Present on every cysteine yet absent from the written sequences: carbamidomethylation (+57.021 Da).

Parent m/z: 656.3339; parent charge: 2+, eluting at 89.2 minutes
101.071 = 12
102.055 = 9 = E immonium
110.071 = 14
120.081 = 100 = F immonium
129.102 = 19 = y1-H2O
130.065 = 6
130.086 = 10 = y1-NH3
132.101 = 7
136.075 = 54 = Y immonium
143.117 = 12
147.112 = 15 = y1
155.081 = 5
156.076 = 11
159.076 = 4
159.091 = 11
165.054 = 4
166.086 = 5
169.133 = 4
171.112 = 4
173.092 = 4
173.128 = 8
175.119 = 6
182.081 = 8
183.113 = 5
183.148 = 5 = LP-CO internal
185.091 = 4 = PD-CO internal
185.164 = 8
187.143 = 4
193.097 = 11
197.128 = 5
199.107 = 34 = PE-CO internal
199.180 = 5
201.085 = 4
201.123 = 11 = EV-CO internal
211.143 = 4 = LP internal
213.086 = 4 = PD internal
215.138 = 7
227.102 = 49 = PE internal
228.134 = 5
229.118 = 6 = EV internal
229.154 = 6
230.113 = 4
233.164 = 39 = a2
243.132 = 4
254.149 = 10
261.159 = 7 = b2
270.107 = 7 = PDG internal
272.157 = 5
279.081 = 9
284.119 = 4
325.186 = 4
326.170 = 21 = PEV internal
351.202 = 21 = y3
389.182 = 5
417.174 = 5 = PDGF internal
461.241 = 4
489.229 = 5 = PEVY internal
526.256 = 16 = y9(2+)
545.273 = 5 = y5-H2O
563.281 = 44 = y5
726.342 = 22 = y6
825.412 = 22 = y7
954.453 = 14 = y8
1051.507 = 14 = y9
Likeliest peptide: FLPEVYPDGFK
Certainty: confident, 99%
Monoisotopic mass: 1310.6547 Da; Backbone bonds with an ion: 7 of 10; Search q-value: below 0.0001; Species: Danio rerio; Measured neutral mass: 1310.653 Da; Residues the ladder does not order: F1-L2, P7-D8, G9-F10

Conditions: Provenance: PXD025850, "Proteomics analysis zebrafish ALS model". Organism of origin: Danio rerio. Larvae lysed, TCA/acetone precipitation, urea, DTT reduction, iodoacetamide alkylation, trypsin digestion, C18 ZipTip cleanup; Easy-nLC II nanoLC on C18 column coupled to Q Exactive, data-dependent top17, 140 min gradient. Experimental condition: material: whole larvae; time: 6 days post fertilization. The proteins were cleaved with trypsin. The measurements were made on Q Exactive.